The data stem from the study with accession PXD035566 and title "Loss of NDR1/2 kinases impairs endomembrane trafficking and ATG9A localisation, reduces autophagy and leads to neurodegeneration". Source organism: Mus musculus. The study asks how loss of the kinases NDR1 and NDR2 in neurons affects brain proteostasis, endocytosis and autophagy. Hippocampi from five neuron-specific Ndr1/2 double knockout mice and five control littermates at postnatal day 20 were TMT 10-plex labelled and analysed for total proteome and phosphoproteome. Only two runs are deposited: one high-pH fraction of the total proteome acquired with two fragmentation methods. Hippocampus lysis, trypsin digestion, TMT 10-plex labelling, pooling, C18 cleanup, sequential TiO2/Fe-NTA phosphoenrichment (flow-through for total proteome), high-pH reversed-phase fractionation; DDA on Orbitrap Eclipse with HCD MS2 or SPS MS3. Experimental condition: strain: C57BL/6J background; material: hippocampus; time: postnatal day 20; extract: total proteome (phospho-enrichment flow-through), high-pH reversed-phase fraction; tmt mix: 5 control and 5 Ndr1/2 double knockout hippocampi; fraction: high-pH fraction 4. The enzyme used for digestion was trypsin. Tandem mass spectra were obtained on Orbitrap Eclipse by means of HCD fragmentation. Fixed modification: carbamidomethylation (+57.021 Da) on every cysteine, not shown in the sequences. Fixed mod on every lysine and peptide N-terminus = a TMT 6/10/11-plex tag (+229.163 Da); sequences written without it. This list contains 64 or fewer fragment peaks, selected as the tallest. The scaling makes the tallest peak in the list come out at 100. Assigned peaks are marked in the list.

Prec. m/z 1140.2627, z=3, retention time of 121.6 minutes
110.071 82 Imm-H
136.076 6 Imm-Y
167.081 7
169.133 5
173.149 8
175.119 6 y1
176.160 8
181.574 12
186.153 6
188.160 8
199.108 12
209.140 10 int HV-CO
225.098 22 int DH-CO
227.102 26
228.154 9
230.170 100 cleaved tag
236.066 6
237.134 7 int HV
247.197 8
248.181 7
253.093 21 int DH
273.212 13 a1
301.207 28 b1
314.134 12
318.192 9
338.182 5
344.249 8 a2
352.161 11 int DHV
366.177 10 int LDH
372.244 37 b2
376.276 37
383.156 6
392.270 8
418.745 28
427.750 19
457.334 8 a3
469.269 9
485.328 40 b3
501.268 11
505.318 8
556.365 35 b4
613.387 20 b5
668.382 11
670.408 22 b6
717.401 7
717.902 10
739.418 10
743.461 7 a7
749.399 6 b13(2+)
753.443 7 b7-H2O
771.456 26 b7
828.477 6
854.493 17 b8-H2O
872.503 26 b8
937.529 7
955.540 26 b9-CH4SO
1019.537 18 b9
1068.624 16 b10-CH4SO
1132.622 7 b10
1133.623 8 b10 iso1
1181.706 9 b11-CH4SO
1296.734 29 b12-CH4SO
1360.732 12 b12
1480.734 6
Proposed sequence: AALAGGTTM(+15.99)ILDHVFPDAGVSLLAAYEQWR (0.90)
Mods: oxidation on M9
Formula: C152[13C]4H241N38[15N]O45S
Monoisotopic mass: 3417.7594 Da
Precursor mass error: +2.0 ppm
Share of listed intensity explained: 68%
From protein: Dihydropyrimidinase-related protein 4 (Dpysl4, O35098)
Position in protein: 95-124
Taxon: Mus musculus
Order not fixed by the main ion series: L11-D12, V14-W29